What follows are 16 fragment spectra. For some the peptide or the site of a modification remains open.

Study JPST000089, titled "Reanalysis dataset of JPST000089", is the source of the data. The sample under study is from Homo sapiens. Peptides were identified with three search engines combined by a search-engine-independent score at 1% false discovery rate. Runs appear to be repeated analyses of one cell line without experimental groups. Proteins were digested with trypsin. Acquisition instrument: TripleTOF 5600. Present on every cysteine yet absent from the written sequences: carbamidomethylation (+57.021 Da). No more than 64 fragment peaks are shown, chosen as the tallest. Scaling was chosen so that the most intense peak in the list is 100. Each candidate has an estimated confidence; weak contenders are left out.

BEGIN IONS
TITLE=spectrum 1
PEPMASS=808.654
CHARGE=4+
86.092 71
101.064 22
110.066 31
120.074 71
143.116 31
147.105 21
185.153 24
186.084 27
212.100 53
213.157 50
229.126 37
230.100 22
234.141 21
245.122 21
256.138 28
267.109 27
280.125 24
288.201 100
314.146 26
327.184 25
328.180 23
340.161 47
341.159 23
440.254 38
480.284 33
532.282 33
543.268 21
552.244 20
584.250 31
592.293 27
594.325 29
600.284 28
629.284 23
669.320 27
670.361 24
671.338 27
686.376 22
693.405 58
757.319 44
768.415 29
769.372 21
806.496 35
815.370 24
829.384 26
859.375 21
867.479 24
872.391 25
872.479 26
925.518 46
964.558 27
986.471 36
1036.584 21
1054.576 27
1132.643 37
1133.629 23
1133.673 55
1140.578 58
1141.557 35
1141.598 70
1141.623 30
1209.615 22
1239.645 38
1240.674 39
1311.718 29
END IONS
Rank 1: QGSTTDNACHLFAELDPNQPASAIVNFVSK, probability 0.60
Annotation:
mz,ion
693.405,y6
1140.578,y21-17(2+)
757.319,b8-18
1132.643,y11
480.284,y4
584.250,b11-18(2+)
594.325,y5
186.084,b2
964.558,y9
245.122,a3
234.141,y2

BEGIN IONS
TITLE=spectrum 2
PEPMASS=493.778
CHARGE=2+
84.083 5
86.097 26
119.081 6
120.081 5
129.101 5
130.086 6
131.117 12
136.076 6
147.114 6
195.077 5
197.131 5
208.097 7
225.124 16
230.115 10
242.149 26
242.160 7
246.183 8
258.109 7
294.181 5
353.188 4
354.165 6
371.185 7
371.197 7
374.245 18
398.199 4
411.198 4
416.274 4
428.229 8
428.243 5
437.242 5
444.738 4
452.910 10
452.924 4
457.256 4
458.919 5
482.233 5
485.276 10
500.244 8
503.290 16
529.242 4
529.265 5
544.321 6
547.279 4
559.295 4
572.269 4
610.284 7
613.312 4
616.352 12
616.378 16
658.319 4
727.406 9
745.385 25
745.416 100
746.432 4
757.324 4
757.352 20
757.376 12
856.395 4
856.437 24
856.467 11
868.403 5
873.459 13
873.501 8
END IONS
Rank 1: LQELEGAVK, probability 0.99
Calculated mass: 985.5444 Da | Organism: Homo sapiens
Annotation:
mz,ion
745.416,y7
86.097,immonium L/I
242.149,b2
856.437,y8-17
374.245,y4
616.378,y6
225.124,b2-17
503.290,y5
873.459,y8
485.276,y5-18
230.115,internal QE-28
727.406,y7-18
246.183,y2
428.229,y8-18(2+)
371.197,b3
258.109,internal QE
354.165,b3-17
130.086,y1-17
147.114,y1
84.083,immonium K-17
437.242,y8(2+)
353.188,b3-18
613.312,b5

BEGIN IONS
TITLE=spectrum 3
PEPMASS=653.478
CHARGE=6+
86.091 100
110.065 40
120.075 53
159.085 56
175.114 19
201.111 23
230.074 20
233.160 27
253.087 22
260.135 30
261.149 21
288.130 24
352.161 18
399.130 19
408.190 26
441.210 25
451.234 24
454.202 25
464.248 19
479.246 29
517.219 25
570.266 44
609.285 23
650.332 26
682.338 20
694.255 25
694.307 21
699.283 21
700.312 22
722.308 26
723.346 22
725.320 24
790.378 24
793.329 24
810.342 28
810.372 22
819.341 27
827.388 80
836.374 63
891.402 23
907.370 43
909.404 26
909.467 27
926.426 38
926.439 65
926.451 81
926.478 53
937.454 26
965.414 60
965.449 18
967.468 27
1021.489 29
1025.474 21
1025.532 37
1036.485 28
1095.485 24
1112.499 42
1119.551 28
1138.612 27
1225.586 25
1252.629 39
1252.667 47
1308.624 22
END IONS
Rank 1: AQAHAENNEFITWNDIQACVDHVNLVVQEEHER, probability 0.90
Calculated mass: 3914.8031 Da | Organism: Homo sapiens
Annotation:
mz,ion
926.439,y7
836.374,b8
965.414,b9
570.266,y4
1112.499,b10
1252.629,y10
479.246,b5
810.342,y6-17
819.341,b8-17
1138.612,y9
967.468,y16(2+)
722.308,b7
909.404,y7-17
1225.586,b11
451.234,y11(3+)
1308.624,b12-18
352.161,internal VDH

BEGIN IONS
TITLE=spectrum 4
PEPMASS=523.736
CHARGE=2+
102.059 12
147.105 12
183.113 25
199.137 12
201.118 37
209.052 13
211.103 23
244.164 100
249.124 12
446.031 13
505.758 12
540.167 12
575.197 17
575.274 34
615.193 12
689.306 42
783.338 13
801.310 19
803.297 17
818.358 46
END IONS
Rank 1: EVENSEDPK, probability 0.99
Calculated mass: 1045.4564 Da | Organism: Homo sapiens
Annotation:
mz,ion
244.164,y2
818.358,y7
689.306,y6
201.118,a2
575.274,y5
211.103,b2-18
801.310,y7-17
803.297,b7

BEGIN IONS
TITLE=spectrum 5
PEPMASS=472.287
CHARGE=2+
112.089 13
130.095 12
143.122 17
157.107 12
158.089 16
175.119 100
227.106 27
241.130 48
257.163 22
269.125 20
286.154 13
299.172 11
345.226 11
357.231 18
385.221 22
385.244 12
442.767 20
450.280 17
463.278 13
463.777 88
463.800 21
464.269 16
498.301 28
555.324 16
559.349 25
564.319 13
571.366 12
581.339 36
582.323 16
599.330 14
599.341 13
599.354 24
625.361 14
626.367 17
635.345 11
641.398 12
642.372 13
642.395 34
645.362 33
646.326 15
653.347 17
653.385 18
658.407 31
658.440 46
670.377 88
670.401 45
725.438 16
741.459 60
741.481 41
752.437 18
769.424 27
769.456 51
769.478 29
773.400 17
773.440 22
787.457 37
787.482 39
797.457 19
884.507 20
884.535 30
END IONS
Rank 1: REVITAVR, probability 0.99
Calculated mass: 942.5611 Da | Organism: Homo sapiens
Annotation:
mz,ion
175.119,y1
463.777,precursor-17(2+)
670.377,b6
741.459,a7
769.456,b7
787.457,y7
581.339,b5-18
642.395,a6
498.301,b4
559.349,y5
599.354,b5
257.163,y2-17
385.221,b3
269.125,b2-17
357.231,a3
752.437,b7-17
158.089,y1-17
582.323,b5-17
286.154,b2
463.278,precursor-18(2+)
385.244,internal VITA
157.107,y1-18
641.398,y6-17
345.226,y3

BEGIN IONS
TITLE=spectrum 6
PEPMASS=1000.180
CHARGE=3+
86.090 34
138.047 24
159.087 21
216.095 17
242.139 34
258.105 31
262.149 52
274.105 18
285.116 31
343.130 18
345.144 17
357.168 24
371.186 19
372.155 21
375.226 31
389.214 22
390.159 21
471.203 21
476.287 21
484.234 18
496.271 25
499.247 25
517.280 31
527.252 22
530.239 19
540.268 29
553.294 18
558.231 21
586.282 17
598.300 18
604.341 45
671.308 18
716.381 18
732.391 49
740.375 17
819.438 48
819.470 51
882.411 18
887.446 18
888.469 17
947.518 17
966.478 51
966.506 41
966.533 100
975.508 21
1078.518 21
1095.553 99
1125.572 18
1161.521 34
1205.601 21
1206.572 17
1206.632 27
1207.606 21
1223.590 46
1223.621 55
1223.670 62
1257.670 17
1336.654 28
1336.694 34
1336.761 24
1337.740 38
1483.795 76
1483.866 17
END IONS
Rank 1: SSQSWSLAADAGLLQFLQEFSQQTISR, probability 0.90
Calculated mass: 2997.4832 Da
Annotation:
mz,ion
1095.553,y9
262.149,y2
732.391,y6
819.438,y7
1223.590,y10
604.341,y5
966.506,y8
1161.521,b12
1336.694,y11
285.116,b3-18
517.280,internal QFLQ
558.231,b5-18
372.155,b4-18
390.159,b4
1205.601,y10-18
476.287,y4
1078.518,y9-17
1206.572,y10-17

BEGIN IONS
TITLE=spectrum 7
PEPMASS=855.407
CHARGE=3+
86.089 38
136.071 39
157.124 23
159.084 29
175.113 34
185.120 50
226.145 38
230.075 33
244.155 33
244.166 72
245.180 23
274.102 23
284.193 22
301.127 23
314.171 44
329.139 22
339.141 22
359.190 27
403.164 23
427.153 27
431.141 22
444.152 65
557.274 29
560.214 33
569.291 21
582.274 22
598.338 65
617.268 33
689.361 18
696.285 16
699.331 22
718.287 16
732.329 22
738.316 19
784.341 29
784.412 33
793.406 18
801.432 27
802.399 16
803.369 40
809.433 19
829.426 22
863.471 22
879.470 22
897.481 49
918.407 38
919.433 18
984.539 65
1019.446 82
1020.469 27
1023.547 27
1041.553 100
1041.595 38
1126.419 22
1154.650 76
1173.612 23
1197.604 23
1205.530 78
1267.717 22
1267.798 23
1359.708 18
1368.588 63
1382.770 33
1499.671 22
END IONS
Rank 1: AIVVDPLNGWMYWTDWEEDPK, probability 0.90
Calculated mass: 2563.1730 Da | Organism: Homo sapiens
Annotation:
mz,ion
1019.446,y8
1205.530,y9
244.166,y2
1368.588,y10
803.369,y6
918.407,y7
617.268,y5
359.190,y3
284.193,b3
1359.708,b12

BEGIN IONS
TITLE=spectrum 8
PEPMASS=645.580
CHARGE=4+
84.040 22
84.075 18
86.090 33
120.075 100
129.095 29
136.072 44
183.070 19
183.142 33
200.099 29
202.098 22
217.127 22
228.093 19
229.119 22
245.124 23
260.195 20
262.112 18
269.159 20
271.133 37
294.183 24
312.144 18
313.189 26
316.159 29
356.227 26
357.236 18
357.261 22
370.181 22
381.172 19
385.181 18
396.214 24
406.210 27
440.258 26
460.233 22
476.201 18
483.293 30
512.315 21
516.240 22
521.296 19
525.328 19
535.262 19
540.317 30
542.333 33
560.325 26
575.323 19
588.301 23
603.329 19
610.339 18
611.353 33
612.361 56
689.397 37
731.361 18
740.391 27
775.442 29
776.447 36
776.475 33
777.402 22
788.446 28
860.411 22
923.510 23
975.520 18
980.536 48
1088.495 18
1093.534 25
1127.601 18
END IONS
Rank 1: SKPFAFGNSSATGSLFGFSFNAPLK, probability 0.90
Calculated mass: 2578.2856 Da
Annotation:
mz,ion
980.536,y9
689.397,y6
776.447,y7
542.333,y5
313.189,b3
923.510,y8
260.195,y2
1127.601,y10

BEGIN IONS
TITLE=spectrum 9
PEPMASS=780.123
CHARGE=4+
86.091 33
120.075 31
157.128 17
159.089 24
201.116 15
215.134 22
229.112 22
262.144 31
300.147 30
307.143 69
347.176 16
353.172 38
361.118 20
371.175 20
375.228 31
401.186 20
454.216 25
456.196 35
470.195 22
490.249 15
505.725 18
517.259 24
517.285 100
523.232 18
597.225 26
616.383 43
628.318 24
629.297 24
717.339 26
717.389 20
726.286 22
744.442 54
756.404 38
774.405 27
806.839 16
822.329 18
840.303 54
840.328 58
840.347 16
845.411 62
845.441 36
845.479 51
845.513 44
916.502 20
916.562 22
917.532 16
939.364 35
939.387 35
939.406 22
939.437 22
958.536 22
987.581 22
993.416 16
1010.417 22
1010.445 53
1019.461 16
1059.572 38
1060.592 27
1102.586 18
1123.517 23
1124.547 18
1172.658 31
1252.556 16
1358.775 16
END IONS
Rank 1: TQDHDENVALEACEFWLTLAEQPICK, probability 0.90
Calculated mass: 3116.4219 Da | Organism: Homo sapiens
Annotation:
mz,ion
517.285,y4
307.143,y2
845.411,y7
840.303,b7
939.387,b8
597.225,b5
628.318,y5-17
159.089,immonium W
1123.517,b10
1010.417,b9
470.195,b8(2+)
361.118,internal EAC
371.175,internal PIC
1252.556,b11
806.839,b14(2+)

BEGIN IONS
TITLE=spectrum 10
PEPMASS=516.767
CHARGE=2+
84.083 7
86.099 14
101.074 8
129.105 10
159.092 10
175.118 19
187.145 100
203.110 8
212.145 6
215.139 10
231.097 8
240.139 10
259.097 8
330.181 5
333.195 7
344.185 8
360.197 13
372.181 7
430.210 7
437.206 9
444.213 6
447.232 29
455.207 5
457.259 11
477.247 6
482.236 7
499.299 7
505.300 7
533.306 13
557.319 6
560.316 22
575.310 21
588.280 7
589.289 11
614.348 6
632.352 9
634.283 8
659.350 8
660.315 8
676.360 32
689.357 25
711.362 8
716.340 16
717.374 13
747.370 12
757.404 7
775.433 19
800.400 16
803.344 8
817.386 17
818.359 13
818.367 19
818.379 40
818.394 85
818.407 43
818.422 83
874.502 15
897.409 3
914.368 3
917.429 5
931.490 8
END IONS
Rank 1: TIEELSNAR, probability 0.99
Calculated mass: 1031.5247 Da | Organism: Homo sapiens
Annotation:
mz,ion
187.145,a2
818.394,y7
447.232,y4
689.357,y6
560.316,y5
175.118,y1
800.400,y7-18
86.099,immonium L/I
360.197,y3
215.139,b2
344.185,b3
931.490,y8
430.210,y4-17
455.207,b4-18

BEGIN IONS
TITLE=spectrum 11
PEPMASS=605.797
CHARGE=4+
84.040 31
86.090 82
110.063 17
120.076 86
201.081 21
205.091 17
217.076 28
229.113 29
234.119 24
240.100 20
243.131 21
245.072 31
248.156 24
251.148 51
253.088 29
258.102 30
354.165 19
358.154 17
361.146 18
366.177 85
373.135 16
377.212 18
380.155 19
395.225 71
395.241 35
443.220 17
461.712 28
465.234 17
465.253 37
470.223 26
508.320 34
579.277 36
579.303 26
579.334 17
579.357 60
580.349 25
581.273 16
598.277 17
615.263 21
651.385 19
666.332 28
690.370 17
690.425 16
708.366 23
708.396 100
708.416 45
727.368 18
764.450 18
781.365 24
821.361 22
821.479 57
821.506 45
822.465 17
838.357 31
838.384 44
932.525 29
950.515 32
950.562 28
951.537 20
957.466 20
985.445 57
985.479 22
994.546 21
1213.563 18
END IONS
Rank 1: LHDVNSDGFLDEQELEALFTK, probability 0.99
Calculated mass: 2419.1543 Da | Organism: Homo sapiens
Annotation:
mz,ion
708.396,y6
366.177,b3
395.225,y3
579.357,y5
821.479,y7
985.445,b9
251.148,b2
465.253,b4
579.277,b5
508.320,y4
950.515,y8
838.357,b8
932.525,y8-18
666.332,b6
248.156,y2
377.212,y3-18
1213.563,b11
598.277,b11-18(2+)
690.370,y6-18
373.135,internal DEQ

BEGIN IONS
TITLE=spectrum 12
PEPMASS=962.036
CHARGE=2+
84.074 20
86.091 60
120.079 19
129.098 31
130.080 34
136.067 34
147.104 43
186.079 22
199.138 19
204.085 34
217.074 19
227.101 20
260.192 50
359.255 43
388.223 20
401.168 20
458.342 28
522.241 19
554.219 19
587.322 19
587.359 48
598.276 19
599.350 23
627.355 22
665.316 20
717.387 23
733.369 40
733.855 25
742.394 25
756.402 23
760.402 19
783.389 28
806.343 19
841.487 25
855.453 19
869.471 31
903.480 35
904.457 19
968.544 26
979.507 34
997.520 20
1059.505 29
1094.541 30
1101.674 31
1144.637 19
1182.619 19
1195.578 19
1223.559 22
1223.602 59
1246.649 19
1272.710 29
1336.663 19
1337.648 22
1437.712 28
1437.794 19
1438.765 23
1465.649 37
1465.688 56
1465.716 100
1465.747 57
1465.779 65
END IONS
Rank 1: YGNFDILRDELEVVLK, probability 0.90
Calculated mass: 1922.0149 Da | Organism: Homo sapiens
Annotation:
mz,ion
1465.688,b12
260.192,y2
733.369,b12(2+)
979.507,b8
1094.541,b9
458.342,y4
1437.712,a12
1223.559,b10
1195.578,a10
120.079,immonium F
1336.663,b11

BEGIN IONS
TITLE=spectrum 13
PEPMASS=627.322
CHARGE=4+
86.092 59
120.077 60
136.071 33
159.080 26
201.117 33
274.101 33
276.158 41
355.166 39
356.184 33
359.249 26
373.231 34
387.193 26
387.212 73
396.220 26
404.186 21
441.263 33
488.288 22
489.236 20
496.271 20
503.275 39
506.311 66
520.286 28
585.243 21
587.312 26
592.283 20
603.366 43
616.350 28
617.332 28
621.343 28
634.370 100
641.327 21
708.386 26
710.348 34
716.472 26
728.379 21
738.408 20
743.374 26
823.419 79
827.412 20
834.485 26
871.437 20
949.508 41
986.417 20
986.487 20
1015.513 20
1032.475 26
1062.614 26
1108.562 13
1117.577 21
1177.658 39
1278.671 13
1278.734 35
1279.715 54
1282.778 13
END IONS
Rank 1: CLIAEVWCPVTDLDSIQFALR, probability 0.90
Calculated mass: 2505.2396 Da | Organism: Homo sapiens
Annotation:
mz,ion
634.370,y5
387.212,b3
506.311,y4
949.508,y8
617.332,y5-17
834.485,y7
1032.475,b8
587.312,y20(4+)
1062.614,y9
1108.562,y19-17(2+)
1278.671,y11

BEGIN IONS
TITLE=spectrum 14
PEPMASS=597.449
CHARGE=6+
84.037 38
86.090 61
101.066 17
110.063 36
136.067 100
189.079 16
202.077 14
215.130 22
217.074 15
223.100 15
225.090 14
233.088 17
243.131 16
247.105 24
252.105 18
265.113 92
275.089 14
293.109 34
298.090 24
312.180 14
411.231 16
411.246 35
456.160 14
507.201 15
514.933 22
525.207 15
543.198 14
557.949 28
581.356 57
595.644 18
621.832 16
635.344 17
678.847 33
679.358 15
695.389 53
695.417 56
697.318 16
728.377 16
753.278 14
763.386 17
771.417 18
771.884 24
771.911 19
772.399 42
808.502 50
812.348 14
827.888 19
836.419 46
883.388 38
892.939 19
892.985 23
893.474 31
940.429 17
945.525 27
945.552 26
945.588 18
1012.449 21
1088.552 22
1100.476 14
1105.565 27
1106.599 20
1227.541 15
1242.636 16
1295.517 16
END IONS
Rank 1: EYYSEADASHCIQQILESVNHCHLNGIVHR, probability 0.90
Calculated mass: 3578.6419 Da | Organism: Homo sapiens
Annotation:
mz,ion
581.356,y5
695.389,y6
836.419,y14(2+)
411.246,y3
293.109,b2
678.847,y11(2+)
557.949,y14(3+)
1105.565,y9
945.525,y8
771.884,y13(2+)
514.933,y13(3+)
1088.552,y9-17
892.939,y15(2+)
827.888,y14-17(2+)
595.644,y15(3+)
763.386,y13-17(2+)
621.832,y10(2+)
1242.636,y10
728.377,y12(2+)
525.207,b4-18
312.180,y2
543.198,b4

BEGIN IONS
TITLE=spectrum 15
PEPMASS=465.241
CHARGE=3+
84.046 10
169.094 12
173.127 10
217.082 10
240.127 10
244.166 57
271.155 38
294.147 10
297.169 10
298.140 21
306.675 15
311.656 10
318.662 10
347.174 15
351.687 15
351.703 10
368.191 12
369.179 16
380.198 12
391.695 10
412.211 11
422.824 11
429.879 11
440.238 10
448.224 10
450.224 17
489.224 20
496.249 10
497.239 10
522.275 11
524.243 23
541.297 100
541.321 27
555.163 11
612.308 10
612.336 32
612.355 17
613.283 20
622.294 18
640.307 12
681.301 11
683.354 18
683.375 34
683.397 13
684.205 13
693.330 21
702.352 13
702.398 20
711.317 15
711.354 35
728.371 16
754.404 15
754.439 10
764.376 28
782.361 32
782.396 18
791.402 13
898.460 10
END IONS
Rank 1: GPAAAQGSAAAPAEPK, probability 0.90
Calculated mass: 1392.6997 Da | Organism: Homo sapiens
Annotation:
mz,ion
541.297,y5
244.166,y2
271.155,y5(2+)
711.354,b9
683.375,y7
612.336,y6
764.376,b10-18
298.140,internal PAE
693.330,b9-18
683.354,a9
622.294,b8-18
369.179,internal APAE
306.675,y6(2+)
754.404,y8
368.191,b5
640.307,b8
496.249,b6
612.308,a8
898.460,y10

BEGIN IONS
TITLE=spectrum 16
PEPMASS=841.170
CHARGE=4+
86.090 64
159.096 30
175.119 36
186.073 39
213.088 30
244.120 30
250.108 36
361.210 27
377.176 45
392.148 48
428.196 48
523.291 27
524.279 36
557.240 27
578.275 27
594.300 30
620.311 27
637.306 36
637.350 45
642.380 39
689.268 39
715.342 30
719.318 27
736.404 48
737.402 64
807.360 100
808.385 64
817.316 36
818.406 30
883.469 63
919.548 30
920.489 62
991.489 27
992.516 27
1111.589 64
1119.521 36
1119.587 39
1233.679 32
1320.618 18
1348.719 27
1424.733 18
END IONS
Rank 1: KSEM(ox)ESVLAQLDNYGQQELADLFVNYNVK, probability 0.90
Calculated mass: 3360.6184 Da | Organism: Homo sapiens
Annotation:
mz,ion
807.360,b7
1111.589,y9
883.469,y7
736.404,y6
1119.521,b10
523.291,y4
620.311,y5-17
991.489,b9
1424.733,y12